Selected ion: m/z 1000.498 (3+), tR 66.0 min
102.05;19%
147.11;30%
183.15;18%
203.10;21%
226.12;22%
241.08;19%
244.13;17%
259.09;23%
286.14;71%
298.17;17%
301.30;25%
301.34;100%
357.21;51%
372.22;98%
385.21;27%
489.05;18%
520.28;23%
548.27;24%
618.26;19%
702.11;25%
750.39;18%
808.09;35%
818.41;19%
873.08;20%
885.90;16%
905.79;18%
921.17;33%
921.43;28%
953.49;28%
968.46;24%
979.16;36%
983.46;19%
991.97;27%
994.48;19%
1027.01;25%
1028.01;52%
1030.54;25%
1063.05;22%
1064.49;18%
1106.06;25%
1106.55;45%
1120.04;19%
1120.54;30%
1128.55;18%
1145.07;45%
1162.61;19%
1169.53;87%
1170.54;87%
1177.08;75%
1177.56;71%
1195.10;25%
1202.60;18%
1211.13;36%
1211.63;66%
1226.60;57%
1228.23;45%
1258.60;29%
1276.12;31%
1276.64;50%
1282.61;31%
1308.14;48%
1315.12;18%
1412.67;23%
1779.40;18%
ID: LGDVYVNDAFGTAHRAHSSM(ox)VGVNLPQK
Conf.: strong, 90%
Formula: C130H203N39O41S; Share of listed intensity explained: 32%; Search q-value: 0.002; Protein match: Phosphoglycerate kinase 1 (Pgk1, P09411); Position in protein: 157-184
Assigned peaks: 147.11 y1; 286.14 b3; 357.21 a4; 372.22 y3; 385.21 b4; 548.27 b5; 953.49 y18(2+); 979.16 precursor-CH4SO(3+); 994.48 precursor-H2O(3+); 1027.01 y19(2+); 1064.49 b20-H2O(2+); 1120.04 y21(2+); 1120.54 y21(2+) 13C; 1145.07 y22-CH4SO(2+); 1177.08 y22(2+); 1226.60 y23(2+); 1308.14 y24(2+)

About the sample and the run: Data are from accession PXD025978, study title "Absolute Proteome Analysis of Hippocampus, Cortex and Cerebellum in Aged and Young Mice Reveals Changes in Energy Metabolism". The sample material stems from Mus musculus. Sample details: strain: C57BL/10J; extract: SDS lysate, MED FASP LysC and trypsin digest. For digestion, trypsin was used. Acquisition details: instrument Q Exactive HF, fragmentation HCD.